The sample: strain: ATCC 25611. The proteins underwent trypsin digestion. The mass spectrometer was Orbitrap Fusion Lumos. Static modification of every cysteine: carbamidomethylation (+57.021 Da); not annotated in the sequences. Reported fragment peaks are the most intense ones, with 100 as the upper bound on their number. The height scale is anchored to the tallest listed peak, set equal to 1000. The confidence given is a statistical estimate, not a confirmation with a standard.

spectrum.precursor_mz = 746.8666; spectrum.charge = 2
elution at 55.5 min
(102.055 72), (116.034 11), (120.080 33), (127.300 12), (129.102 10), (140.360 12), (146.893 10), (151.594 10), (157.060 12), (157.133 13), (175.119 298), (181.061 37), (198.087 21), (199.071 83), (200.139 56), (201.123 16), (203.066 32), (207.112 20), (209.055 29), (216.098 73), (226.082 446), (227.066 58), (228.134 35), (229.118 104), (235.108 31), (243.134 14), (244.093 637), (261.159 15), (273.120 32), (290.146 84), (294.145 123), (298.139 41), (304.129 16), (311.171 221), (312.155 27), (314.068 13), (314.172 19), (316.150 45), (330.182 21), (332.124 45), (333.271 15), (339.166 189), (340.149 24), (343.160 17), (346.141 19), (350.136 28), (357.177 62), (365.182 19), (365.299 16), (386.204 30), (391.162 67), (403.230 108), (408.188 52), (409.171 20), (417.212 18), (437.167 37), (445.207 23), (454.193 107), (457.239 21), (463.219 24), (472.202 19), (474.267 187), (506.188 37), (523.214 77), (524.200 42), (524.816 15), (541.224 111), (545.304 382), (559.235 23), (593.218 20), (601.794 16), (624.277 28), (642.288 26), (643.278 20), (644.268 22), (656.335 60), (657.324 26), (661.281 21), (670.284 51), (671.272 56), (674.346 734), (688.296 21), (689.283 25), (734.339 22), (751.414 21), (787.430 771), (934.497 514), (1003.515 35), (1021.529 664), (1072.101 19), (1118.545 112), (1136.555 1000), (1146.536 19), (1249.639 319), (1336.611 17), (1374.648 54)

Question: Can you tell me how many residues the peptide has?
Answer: Peptide length = 13 residues.

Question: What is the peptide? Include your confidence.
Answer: ENIDSFIEAALDR
How sure: 0.99

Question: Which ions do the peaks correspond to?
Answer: a1 at 102.055 | F immonium at 120.080 | y1 at 175.119 | int(NI-CO) at 200.139 | int(ID-CO) at 201.123 | int(DS) at 203.066 | int(SF-CO) at 207.112 | a2 at 216.098 | b2-H2O at 226.082 | b2-NH3 at 227.066 | int(NI) at 228.134 | int(ID) at 229.118 | int(SF) at 235.108 | int(IE) at 243.134 | b2 at 244.093 | int(FI) at 261.159 | y2-NH3 at 273.120 | y2 at 290.146 | int(IDS-H2O) at 298.139 | int(IEA) at 314.172 | int(IDS) at 316.150 | int(DSF-H2O) at 332.124 | b3-H2O at 339.166 | b3-NH3 at 340.149 | int(NID) at 343.160 | int(DSF) at 350.136 | b3 at 357.177 | y3-NH3 at 386.204 | y3 at 403.230 | b4-H2O at 454.193 | y4-NH3 at 457.239 | int(IDSF) at 463.219 | b4 at 472.202 | y4 at 474.267 | b5-H2O at 541.224 | y5 at 545.304 | b5 at 559.235 | y6-H2O at 656.335 | y6-NH3 at 657.324 | y6 at 674.346 | b6-H2O at 688.296 | b6-NH3 at 689.283 | y7 at 787.430 | y8 at 934.497 | y9-H2O at 1003.515 | y9 at 1021.529 | y10-H2O at 1118.545 | y10 at 1136.555 | y11 at 1249.639

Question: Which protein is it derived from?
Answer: Trigger factor (tig, A0A2D3NDJ2), residues 414 to 426; it is shared, with other genes numbering 2.

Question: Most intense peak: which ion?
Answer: The peak at m/z 1136.555 belongs to y10, i.e. the last 10 residues (DSFIEAALDR), charge 1+.

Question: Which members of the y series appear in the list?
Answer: y1, y2, y3, y4, y5, y6, y7, y8, y9, y10 and y11.

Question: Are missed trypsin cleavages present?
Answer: None.